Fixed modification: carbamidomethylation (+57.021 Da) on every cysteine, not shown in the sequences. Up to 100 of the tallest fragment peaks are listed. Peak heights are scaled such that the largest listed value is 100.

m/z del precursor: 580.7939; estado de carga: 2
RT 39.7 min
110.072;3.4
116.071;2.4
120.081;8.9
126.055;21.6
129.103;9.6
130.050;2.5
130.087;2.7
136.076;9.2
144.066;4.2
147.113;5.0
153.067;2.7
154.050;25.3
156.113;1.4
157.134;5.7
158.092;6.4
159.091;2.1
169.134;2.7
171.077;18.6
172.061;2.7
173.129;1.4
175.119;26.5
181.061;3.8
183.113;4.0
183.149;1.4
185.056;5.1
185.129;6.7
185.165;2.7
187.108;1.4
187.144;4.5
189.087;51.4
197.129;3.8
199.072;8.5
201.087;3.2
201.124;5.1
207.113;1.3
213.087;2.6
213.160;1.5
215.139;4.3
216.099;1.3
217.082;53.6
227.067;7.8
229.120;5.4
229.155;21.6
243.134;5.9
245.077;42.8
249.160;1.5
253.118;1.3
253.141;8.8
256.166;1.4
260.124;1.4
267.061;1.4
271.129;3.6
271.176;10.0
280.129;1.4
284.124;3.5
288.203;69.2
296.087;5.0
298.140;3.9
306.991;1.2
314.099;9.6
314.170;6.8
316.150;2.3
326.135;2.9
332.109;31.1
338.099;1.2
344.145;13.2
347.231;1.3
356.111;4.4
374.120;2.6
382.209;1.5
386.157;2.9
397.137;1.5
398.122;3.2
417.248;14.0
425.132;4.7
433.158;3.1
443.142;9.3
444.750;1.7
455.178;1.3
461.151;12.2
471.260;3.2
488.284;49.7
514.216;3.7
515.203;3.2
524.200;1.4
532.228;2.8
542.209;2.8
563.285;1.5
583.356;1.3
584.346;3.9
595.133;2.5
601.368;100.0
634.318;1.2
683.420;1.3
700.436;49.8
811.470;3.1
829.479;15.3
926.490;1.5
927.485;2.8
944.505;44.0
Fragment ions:
175.119 → y1
288.203 → y2
417.248 → y3
488.284 → y4
601.368 → y5
700.436 → y6
829.479 → y7
944.505 → y8
217.082 → b2
332.109 → b3
461.151 → b4
158.092 → y1-NH3
271.176 → y2-NH3
471.260 → y4-NH3
583.356 → y5-H2O
584.346 → y5-NH3
811.470 → y7-H2O
926.490 → y8-H2O
927.485 → y8-NH3
199.072 → b2-H2O
314.099 → b3-H2O
443.142 → b4-H2O
542.209 → b5-H2O
189.087 → a2
433.158 → a4
157.134 → int(LA-CO)
185.129 → int(LA)
185.165 → int(VL-CO)
201.087 → int(AE)
201.124 → int(EV-CO)
213.160 → int(VL)
215.139 → int(EL-CO)
227.067 → int(ED-H2O)
229.120 → int(EV)
243.134 → int(EL)
245.077 → int(ED)
314.170 → int(LAE)
326.135 → int(DEV-H2O)
344.145 → int(DEV)
356.111 → int(EDE-H2O)
374.120 → int(EDE)
Suggested sequence: SEDEVLAELR
Estimated confidence: very strong
PTMs: none; Intensity explained: 74%; Bonds covered: 8 of 9; Protein match: Transcriptional adapter 3 (TADA3, O75528); Measured neutral mass: 1159.573 Da

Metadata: The specimen is from Homo sapiens. Fragmentation technique: HCD.